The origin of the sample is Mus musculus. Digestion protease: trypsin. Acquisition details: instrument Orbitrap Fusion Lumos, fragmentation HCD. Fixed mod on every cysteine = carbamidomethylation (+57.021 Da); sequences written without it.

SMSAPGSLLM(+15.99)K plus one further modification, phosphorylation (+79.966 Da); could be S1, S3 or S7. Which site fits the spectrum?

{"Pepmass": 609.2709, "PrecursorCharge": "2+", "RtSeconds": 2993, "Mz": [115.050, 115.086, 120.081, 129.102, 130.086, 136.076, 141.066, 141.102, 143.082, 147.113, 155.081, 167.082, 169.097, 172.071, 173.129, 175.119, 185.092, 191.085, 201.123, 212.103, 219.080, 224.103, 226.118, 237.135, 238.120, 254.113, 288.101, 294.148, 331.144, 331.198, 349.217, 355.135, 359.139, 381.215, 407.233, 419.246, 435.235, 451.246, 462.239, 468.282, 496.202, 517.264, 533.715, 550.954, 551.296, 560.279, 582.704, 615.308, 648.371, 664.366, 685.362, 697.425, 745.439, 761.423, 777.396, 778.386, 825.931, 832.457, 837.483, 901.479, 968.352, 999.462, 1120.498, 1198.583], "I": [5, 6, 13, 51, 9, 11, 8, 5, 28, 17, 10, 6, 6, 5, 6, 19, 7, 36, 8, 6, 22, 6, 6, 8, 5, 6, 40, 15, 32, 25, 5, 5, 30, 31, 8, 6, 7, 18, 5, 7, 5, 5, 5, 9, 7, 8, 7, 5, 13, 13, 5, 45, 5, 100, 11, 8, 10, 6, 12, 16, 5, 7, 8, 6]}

Modification at S3 explains b2 at 219.080 and y9 at 999.462; modification at S1 does not. y7 2+ at 381.215, y6 at 664.366 and y7 at 761.423 can be explained by S3 but not by S7. The modification is located at S3, i.e. SMS(+79.97)APGSLLM(+15.99)K.

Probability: 0.99
Identified fragments: 129.102 y1-H2O, 130.086 y1-NH3, 141.102 internal-AP-CO, 147.113 y1, 155.081 internal-PG, 169.097 internal-AP, 173.129 internal-SL-CO, 191.085 a2, 201.123 internal-SL, 219.080 b2, 226.118 internal-APG, 288.101 b3-H3PO4, 294.148 y2, 349.217 y7-CH4SO 2+, 359.139 b4-H3PO4, 381.215 y7 2+, 407.233 y3, 451.246 y9-H3PO4 2+, 468.282 internal-PGSLL, 560.279 prec-H3PO4 2+, 664.366 y6, 697.425 y7-CH4SO, 761.423 y7, 832.457 y8, 901.479 y9-H3PO4, 999.462 y9